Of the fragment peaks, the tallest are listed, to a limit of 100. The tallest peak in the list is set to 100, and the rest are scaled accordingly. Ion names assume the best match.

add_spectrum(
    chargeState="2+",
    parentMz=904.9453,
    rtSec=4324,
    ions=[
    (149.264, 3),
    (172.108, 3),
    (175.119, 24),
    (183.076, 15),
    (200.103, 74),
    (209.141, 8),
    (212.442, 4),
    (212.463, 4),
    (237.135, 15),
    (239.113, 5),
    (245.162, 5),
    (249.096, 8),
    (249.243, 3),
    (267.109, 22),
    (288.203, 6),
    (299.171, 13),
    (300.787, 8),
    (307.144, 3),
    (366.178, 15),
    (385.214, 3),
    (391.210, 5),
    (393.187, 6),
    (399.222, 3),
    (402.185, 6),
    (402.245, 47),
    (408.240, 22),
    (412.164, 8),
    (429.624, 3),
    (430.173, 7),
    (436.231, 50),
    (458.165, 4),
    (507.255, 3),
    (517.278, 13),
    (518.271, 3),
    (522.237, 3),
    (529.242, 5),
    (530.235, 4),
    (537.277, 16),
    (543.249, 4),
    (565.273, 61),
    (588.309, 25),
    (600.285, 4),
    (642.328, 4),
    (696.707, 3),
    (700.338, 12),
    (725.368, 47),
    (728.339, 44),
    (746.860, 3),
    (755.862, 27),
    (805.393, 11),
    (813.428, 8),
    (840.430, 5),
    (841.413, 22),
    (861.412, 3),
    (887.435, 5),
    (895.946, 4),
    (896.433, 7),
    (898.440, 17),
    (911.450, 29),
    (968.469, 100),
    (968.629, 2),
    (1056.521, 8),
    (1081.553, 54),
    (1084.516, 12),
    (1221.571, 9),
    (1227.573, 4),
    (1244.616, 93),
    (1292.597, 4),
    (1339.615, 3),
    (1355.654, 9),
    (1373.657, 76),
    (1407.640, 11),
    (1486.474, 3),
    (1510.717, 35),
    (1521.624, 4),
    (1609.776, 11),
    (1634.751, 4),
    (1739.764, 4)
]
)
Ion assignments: y1 175.119 | y2 288.203 | y3 402.245 | y4 517.278 | y5 588.309 | y6 725.368 | y7 911.450 | y8 968.469 | y9 1081.553 | y10 1244.616 | y11 1373.657 | y12 1510.717 | y12^2 755.862 | y13 1609.776 | y13^2 805.393 | b2 200.103 | b3 299.171 | b4 436.231 | b5 565.273 | b6 728.339 | b7 841.413 | b8 898.440 | b9 1084.516 | b10 1221.571 | b12 1407.640 | b14 1634.751 | y3-17 385.214 | y11-18 1355.654 | y12-18^2 746.860 | b2-17 183.076 | a2 172.108 | a5 537.277 | a6 700.338 | a7 813.428 | a9 1056.521 | p-18^2 895.946 | p-17^2 896.433 | int(VH-28) 209.141 | int(VH) 237.135 | int(HE-28) 239.113 | int(HE-18) 249.096 | int(HE) 267.109 | int(VHE) 366.178 | int(HEY-18) 412.164 | int(HEY) 430.173 | int(VHEY) 529.242
Best candidate: AQVHEYLGWHADNIR
Posterior probability: 99%
Formula: C81H117N25O23 | Mass error: +0.3 ppm | Cleavages seen: 13 of 14 | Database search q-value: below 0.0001 | Taxon: Rattus norvegicus | Order not fixed by the main ion series: A1-Q2

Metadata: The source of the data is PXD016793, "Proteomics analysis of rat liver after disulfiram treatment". Derived from Rattus norvegicus. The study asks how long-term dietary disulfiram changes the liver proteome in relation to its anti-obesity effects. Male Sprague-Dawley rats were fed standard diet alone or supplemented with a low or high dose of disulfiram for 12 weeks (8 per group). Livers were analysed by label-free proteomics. Sample details: strain: Sprague-Dawley; material: liver; treatment: disulfiram; dose: 100 mg/kg body weight; medium: standard diet; time: 12 weeks. Protease used: trypsin. The fragmentation method was HCD, and the measurements were made on Q Exactive.